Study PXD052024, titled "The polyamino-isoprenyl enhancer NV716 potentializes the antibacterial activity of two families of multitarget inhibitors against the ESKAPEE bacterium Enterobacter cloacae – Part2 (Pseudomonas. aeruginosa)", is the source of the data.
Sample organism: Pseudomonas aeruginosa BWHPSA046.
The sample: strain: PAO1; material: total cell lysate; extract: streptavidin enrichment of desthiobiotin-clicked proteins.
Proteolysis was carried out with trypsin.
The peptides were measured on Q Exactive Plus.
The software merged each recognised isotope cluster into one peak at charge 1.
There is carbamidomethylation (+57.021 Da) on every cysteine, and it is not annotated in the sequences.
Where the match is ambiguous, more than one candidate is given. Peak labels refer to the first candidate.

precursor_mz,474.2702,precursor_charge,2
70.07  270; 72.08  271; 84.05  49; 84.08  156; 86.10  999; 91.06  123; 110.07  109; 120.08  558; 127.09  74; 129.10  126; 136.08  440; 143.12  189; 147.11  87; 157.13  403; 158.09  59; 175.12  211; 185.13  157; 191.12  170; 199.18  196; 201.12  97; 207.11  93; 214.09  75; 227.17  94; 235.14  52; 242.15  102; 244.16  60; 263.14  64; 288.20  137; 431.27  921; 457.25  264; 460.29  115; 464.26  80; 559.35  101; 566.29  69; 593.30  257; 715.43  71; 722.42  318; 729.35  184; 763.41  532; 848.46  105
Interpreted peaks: y1+ = 175.12, y4+ = 464.26, y5+ = 593.30, y7+ = 763.41, b2+ = 185.13, b3+ = 242.15, y1-NH3+ = 158.09, a2+ = 157.13, immonium E-H2O = 84.05, immonium L/I = 86.10, immonium F = 120.08
ID: ALGIEAFAR, probability 99%
PTMs: none | Elemental formula: C43H70N12O12 | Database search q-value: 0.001 | Precursor neutral mass: 946.526 Da | Residues the ladder does not order: A1-L2, A6-A8